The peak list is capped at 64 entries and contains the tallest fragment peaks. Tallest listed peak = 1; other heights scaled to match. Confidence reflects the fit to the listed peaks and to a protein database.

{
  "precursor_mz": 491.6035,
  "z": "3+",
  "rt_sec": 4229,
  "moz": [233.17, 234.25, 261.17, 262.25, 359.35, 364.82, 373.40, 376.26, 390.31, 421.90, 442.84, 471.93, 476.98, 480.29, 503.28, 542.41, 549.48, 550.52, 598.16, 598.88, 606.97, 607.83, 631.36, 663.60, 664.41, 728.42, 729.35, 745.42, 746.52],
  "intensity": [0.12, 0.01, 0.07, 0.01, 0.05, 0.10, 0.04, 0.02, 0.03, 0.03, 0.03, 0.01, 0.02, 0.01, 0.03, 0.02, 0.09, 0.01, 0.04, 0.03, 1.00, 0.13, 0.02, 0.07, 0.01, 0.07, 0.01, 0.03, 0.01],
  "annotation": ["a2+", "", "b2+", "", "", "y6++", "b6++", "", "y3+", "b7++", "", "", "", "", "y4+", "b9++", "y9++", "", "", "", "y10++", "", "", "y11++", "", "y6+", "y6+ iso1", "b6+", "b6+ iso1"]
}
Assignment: FLDNRVPQLTNR
Reliability: confident, 99%
Also possible: -
Modified residues: none
Precursor error: -0.6 ppm
Cleavages seen: 7 of 11
Precursor neutral mass: 1471.789 Da

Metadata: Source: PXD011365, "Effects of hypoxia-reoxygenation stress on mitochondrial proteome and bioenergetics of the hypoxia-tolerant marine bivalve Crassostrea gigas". The sample was obtained from Magallana gigas. Sample details: material: gill mitochondria; extract: phosphoprotein-enriched mitochondrial proteins. Cleavage enzyme: trypsin. Note that fragmentation was by CID. Fragment m/z values are accurate only to about 0.5.